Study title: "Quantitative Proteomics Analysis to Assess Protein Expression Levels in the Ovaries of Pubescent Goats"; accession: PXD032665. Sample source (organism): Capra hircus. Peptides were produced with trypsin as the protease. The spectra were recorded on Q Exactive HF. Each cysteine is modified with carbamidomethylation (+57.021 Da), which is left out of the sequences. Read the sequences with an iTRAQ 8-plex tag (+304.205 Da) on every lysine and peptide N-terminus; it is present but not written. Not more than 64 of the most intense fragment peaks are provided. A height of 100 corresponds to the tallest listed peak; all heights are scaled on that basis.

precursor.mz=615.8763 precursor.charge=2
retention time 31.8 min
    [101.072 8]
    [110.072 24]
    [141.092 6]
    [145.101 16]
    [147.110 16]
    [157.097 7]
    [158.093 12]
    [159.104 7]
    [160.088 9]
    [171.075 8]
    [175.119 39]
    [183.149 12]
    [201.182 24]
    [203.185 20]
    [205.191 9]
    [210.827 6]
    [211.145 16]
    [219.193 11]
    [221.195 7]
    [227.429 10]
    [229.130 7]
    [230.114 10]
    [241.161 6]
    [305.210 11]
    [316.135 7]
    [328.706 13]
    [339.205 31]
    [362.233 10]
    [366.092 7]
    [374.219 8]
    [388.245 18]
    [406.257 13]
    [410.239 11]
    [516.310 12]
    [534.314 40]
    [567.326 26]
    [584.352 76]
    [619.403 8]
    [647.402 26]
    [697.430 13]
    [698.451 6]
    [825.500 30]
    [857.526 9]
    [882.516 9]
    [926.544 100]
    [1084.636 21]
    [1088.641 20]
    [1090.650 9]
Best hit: TQIPLQAR
Match confidence: 0.95
Alternatives: none found
Elemental formula: C47[13C]7H95N16[15N]O15 | Calculated mass: 1229.7399 Da | Precursor error: -1.5 ppm | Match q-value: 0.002
Ion assignments:
mz,ion
175.12,y1 +R
374.22,y3 +QA
584.35,y5 +PL
697.43,y6 +I
825.50,y7 +Q
406.26,b1 +T
534.31,b2 +Q
647.40,b3 +I
857.53,b5 +PL
158.09,y1-17
229.13,y2-17
567.33,y5-17
516.31,b2-18
619.40,a3
410.24,internal PLQA
101.07,immonium Q
305.21,intact tag